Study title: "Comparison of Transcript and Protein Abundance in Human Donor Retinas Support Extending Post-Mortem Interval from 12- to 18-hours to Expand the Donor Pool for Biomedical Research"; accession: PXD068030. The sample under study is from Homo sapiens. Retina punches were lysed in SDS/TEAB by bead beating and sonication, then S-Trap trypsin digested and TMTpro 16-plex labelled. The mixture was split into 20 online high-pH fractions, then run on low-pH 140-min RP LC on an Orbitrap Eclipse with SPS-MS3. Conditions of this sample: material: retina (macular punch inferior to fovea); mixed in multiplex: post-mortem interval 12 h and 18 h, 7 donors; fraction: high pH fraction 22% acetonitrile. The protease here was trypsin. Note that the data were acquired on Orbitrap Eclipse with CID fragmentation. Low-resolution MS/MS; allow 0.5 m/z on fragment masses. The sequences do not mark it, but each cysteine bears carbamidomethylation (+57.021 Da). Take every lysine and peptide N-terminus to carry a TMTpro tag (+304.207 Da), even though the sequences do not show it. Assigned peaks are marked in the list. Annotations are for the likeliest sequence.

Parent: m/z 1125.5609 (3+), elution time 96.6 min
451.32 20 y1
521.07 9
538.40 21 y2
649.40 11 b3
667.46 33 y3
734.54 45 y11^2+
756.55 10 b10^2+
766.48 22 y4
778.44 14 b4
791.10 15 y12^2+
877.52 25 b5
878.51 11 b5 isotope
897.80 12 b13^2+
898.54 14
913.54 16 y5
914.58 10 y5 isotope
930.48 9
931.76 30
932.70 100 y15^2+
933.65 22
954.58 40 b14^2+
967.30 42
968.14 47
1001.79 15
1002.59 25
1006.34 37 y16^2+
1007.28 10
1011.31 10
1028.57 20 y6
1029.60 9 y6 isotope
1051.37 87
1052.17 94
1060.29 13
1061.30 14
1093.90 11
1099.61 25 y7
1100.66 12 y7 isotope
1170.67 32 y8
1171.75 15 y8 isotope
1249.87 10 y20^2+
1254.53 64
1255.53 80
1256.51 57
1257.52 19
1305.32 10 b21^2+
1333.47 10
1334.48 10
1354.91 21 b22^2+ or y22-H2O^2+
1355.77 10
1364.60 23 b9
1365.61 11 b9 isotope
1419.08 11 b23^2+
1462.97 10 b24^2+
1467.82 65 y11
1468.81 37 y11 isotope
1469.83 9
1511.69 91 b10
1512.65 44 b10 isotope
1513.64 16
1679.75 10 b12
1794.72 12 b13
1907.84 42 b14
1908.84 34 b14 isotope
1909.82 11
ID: CIAEVENDEM(+15.99)PADLPSLAADFVESK 98%
PTMs: oxidation on M10; Monoisotopic mass: 3373.6555 Da; Mass error: +1.6 ppm; Share of listed intensity explained: 57%; Bond coverage: 16 of 24; Specificity: one end was not made by the enzyme